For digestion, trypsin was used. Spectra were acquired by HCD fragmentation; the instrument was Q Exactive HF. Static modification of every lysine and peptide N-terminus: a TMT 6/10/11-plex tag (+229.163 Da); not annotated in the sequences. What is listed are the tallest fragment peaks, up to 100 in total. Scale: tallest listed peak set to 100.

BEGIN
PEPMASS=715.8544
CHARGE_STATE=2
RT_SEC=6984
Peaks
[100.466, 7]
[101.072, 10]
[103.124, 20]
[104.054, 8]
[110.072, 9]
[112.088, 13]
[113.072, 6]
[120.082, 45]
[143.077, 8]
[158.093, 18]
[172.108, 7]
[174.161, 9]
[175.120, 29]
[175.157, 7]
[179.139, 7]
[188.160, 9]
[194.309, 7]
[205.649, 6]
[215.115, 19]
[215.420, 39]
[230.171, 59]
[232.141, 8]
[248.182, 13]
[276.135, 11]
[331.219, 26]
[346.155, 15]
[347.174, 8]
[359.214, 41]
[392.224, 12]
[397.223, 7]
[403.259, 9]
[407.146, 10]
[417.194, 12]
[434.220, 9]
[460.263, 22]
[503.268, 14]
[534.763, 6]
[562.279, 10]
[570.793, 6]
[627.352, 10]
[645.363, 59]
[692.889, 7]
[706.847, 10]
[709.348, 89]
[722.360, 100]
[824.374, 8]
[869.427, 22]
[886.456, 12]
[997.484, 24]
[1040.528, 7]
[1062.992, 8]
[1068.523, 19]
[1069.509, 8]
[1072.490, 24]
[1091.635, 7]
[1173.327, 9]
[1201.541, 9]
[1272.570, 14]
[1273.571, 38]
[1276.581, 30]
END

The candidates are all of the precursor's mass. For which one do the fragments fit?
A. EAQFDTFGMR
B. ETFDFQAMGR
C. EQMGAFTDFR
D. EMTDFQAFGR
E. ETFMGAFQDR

Option B. Series b and y, matched ions: 4 for A, 13 for B, 3 for C, 4 for D and 6 for E.

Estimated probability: 99%
Peak assignments: 175.120 [y1] | 232.141 [y2] | 434.220 [y4] | 562.279 [y5] | 709.348 [y6] | 824.374 [y7] | 1072.490 [y9] | 359.214 [b1] | 460.263 [b2] | 722.360 [b4] | 869.427 [b5] | 997.484 [b6] | 1068.523 [b7] | 158.093 [y1-NH3] | 215.115 [y2-NH3] | 346.155 [y3-NH3] | 417.194 [y4-NH3] | 331.219 [a1] | 1040.528 [a7] | 706.847 [prec-H2O 2+] | 276.135 [FQ internal] | 347.174 [FQA internal] | 101.072 [imm Q] | 104.054 [imm M] | 112.088 [imm R-NH3] | 120.082 [imm F] | 230.171 [whole tag]